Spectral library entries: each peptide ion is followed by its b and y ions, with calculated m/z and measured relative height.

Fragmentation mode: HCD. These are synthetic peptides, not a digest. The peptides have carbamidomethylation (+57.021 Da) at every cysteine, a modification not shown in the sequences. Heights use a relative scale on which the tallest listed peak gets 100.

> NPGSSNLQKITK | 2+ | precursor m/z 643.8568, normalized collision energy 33
147.113	26	y1
212.103	20	b2
248.160	35	y2
269.124	4	b3
356.156	4	b4
361.245	12	y3
443.188	2	b5
466.282	2	y8 2+
489.340	13	y4
509.798	5	y9 2+
538.309	14	y10 2+
586.835	100	y11 2+
670.315	2	b7
730.482	7	y6
798.374	4	b8
844.525	10	y7
931.557	15	y8
1018.589	17	y9
1039.553	4	b10
1075.611	23	y10
1172.663	1	y11

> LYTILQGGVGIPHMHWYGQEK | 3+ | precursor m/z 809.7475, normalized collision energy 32
147.113	7	y1
276.155	9	y2
277.155	54	b2
378.202	61	b3
404.214	3	y3
461.235	22	y4
491.286	16	b4
604.370	3	b5
608.272	6	y9 2+
624.299	20	y5
656.798	78	y10 2+
713.340	5	y11 2+
741.851	14	y12 2+
791.385	7	y13 2+
809.432	12	b15 2+
810.378	30	y6
819.896	10	y14 2+
848.407	51	y15 2+
912.436	15	y16 2+
947.437	24	y7
968.978	49	y17 2+
1025.520	9	y18 2+
1076.044	13	y19 2+
1076.543	16	b19 2+
1078.477	20	y8
1215.536	7	y9
1312.589	100	y10
1425.673	3	y11
1482.695	14	y12
1695.806	6	y15

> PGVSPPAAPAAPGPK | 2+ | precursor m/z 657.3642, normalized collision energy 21
147.113	8	y1
155.081	7	b2
244.166	9	y2
254.150	20	b3
341.182	50	b4
398.240	11	y4
438.235	16	b5
438.751	4	y10 2+
487.277	100	y11 2+
530.793	21	y12 2+
637.367	13	y7
677.362	6	b8
876.494	16	y10
916.489	5	b11
973.547	54	y11
1060.579	17	y12

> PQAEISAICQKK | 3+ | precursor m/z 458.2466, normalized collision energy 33
147.113	48	y1
226.119	52	b2
275.208	18	y2
282.152	12	y4 2+
297.156	31	b3
338.694	16	y5 2+
417.729	10	y7 2+
426.198	75	b4
539.282	27	b5
563.297	100	y4
574.311	20	y10 2+
638.340	14	y11 2+
676.381	36	y5
747.418	32	y6
834.450	47	y7

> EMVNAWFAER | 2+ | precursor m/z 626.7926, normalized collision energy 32
175.119	30	y1
261.090	61	b2
304.162	11	y2
354.677	1	y5 2+
360.159	6	b3
375.199	34	y3
390.195	1	y6 2+
474.202	2	b4
522.267	85	y4
545.239	5	b5
708.346	93	y5
731.318	1	b6
779.383	57	y6
878.387	1	b7
893.426	100	y7
992.495	52	y8
1123.535	1	y9

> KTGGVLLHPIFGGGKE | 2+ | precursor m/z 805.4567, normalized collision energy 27
148.060	6	y1
230.150	9	b2
276.155	13	y2
333.177	7	y3
390.198	9	y4
443.261	16	b5
447.220	29	y5
556.345	14	b6
594.288	32	y6
610.861	3	b12 2+
667.883	6	b14 2+
669.429	30	b7
690.885	15	y14 2+
707.372	5	y7
731.930	56	b15 2+
741.409	45	y15 2+
804.425	100	y8
806.488	81	b8
941.484	37	y9
1016.625	18	b10
1054.568	21	y10
1163.693	11	b11
1167.652	18	y11
1277.736	3	b13
1334.758	5	b14
1380.763	6	y14
1481.811	5	y15

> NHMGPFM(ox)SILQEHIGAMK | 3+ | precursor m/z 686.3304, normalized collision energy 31
147.113	52	y1
252.109	100	b2
278.153	13	y2
383.150	23	b3
406.212	35	y4
416.167	11	b7 2+
459.683	11	b8 2+
513.774	10	y9 2+
516.226	10	b9 2+
519.296	21	y5
656.355	31	y6
684.292	23	b6
769.848	10	b13 2+
785.397	35	y7
826.390	11	b14 2+
831.328	14	b7
837.921	13	y15 2+
903.441	23	y16 2+
913.456	40	y8
918.360	20	b8
1026.540	49	y9
1031.444	12	b9
1139.624	11	y10
1226.656	16	y11

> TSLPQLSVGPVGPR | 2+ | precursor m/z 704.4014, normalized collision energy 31
189.087	9	b2
272.172	2	y2
302.171	1	b3
329.193	6	y3
505.293	3	y10 2+
525.314	14	y5
527.282	2	b5
553.819	100	y11 2+
582.336	42	y6
610.362	11	y12 2+
640.366	2	b6
681.404	20	y7
768.436	61	y8
881.520	59	y9
1009.579	16	y10
1106.632	64	y11
1219.716	2	y12